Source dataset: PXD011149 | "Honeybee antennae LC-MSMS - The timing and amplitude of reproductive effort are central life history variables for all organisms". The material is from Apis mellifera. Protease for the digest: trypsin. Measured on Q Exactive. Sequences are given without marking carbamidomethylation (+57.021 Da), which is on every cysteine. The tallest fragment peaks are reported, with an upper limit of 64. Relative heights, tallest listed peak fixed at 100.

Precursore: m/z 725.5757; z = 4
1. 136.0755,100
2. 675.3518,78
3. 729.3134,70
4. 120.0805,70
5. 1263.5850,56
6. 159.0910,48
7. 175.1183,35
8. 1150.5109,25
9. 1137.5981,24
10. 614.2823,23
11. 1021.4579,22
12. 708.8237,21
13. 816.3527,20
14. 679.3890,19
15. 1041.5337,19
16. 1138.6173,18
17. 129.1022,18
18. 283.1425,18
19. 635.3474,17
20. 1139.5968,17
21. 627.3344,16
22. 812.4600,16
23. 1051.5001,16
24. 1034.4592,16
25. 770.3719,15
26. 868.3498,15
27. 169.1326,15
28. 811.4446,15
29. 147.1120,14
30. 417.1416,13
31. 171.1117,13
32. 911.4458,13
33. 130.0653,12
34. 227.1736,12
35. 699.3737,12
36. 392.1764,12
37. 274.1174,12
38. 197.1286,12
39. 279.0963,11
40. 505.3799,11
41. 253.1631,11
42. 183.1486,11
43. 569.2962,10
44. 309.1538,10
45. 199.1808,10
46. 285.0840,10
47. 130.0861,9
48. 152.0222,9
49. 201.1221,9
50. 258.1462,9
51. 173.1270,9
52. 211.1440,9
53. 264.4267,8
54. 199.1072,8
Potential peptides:
1. IRDGGDDSQDWDYLLEEEETKEEK	strong
Modifications: none
Calculated mass: 2898.2679 Da
Precursor error: +2.0 ppm
Intensity explained: 40%
Protein match: Uncharacterized protein LOC100188904 (100188904, A0A7M6UUQ1)
Position in protein: 110-133
Organism: Apis mellifera
Interpreted peaks: Y immonium 136.0755 | b7 729.3134 | y10 1263.5850 | W immonium 159.0910 | y9 1150.5109 | b6 614.2823 | y8 1021.4579 | b8 816.3527 | y1-H2O 129.1022 | y12^2 770.3719 | y1 147.1120 | int(DWD) 417.1416 | b2-NH3 253.1631 | y1-NH3 130.0861 | y2-H2O 258.1462